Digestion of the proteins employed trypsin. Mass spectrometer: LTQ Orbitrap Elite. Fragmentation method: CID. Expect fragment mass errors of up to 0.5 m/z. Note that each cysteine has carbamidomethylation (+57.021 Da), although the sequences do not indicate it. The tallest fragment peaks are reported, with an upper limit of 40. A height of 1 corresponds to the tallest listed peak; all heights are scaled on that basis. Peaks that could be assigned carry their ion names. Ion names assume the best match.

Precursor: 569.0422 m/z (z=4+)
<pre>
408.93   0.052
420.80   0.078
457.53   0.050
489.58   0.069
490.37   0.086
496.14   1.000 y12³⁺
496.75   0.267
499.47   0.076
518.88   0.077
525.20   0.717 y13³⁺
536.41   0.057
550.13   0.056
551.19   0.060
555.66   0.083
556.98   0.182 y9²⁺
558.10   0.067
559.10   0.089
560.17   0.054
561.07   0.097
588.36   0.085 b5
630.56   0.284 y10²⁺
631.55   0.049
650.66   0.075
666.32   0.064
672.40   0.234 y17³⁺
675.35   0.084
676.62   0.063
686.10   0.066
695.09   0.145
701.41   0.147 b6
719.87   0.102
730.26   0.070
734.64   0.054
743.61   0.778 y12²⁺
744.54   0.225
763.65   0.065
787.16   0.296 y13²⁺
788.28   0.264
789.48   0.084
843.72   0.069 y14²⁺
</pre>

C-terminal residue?
That is arginine (R).

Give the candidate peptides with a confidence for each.
MKNDVISPEFDENGRPLRR [near certain]

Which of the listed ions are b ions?
b5 and b6.

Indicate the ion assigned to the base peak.
m/z 496.14, ion y12³⁺, the last 12 residues (PEFDENGRPLRR), charge 3+.

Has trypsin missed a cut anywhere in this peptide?
Cleavage did not occur after K2 and R18; the total is 2.

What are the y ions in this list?
y9, y10, y12, y13, y14 and y17.